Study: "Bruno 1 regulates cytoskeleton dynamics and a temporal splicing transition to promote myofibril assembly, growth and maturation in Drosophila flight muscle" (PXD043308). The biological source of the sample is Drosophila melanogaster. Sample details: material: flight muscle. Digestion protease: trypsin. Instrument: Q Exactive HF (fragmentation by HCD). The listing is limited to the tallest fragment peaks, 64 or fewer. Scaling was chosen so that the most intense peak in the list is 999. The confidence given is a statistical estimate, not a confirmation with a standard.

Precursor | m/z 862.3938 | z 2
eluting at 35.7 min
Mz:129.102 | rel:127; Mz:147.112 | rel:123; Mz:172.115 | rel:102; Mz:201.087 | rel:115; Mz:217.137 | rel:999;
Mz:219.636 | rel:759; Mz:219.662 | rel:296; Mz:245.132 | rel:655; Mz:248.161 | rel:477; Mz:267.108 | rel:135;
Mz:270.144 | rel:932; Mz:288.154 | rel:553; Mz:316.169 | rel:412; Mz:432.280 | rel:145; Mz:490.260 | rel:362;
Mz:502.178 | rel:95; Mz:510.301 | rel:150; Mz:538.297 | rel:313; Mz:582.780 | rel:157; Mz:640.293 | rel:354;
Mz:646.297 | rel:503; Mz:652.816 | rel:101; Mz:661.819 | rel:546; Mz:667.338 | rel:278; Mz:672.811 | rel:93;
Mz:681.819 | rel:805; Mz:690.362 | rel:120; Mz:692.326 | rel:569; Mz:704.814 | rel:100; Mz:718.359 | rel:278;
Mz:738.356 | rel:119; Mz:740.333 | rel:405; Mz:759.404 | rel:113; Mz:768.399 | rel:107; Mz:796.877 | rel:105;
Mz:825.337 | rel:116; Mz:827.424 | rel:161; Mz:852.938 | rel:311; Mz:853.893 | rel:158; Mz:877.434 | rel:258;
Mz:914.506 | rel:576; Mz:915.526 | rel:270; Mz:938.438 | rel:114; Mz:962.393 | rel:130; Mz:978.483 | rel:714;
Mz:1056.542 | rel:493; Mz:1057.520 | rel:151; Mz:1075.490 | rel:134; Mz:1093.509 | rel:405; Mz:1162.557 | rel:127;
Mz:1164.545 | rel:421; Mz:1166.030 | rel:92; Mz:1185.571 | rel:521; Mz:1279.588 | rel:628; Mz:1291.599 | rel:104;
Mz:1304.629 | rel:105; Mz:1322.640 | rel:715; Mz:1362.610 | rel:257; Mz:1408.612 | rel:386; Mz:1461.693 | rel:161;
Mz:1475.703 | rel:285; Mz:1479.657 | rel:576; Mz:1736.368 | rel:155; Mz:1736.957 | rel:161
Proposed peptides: {"MLAEDADTK(cam)SDEVSR": "90%"}
Modified residues: carbamidomethylation on K9; Chemical formula: C68H114N20O30S; Error: +0.0 ppm; Protein: Tropomyosin-2 (Tm2, P09491); Protein positions: 153-167; Measured neutral mass: 1722.773 Da
Assignments: 217.14 -> a(2), 978.48 -> y(8), 245.13 -> b(2), 1279.59 -> y(11), 1479.66 -> y(13), 692.33 -> y(6), 1164.55 -> y(10), 316.17 -> b(3), 740.33 -> y(13)^2+, 1093.51 -> y(9), 1408.61 -> y(12), 490.26 -> y(4), 640.29 -> y(11)^2+, 877.43 -> y(7), 853.89 -> parent-NH3^2+, 582.78 -> y(10)^2+, 1075.49 -> y(9)-H2O, 796.88 -> y(14)^2+, 704.81 -> y(12)^2+